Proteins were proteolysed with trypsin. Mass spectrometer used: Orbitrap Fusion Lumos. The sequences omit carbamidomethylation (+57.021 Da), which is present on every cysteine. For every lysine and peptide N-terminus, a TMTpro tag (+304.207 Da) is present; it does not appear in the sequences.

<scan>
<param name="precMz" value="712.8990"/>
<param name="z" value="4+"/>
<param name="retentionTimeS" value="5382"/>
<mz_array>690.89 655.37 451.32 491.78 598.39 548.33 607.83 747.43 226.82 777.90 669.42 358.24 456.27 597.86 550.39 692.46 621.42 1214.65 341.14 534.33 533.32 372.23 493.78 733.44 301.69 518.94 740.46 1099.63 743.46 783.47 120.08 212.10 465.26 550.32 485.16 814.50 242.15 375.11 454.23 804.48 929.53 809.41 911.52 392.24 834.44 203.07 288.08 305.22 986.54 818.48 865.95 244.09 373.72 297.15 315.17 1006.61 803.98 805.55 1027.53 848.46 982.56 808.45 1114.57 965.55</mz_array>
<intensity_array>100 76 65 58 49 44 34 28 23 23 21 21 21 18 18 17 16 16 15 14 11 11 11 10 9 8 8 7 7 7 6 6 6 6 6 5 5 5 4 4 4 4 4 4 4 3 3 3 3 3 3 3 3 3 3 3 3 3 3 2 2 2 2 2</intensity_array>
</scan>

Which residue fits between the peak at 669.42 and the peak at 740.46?
Difference 71.04, in line with alanine (A) (residue mass 71.04).

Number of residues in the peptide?
Peptide length = 21 residues.

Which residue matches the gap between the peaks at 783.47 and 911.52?
Between the peaks lies a gap of 128.05, matching glutamine (Q), for which the residue mass is 128.06.

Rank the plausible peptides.
1. LDLHQAIVDAIIQSDGDAAFK, 0.99

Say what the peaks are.
120.08 → imm(F)
203.07 → int. SD
242.15 → int. IQ
244.09 → int. GDA
288.08 → int. DGD
305.22 → tag ion
375.11 → int. SDGD
392.24 → b4++
451.32 → y1
456.27 → b5++
491.78 → b6++
533.32 → b2
548.33 → b7++
597.86 → b8++
598.39 → y2
655.37 → b9++
669.42 → y3
690.89 → b10++
740.46 → y4
747.43 → b11++
783.47 → b4
803.98 → b12++
804.48 → b12++ 13C
911.52 → b5
982.56 → b6
1027.53 → y7
1114.57 → y8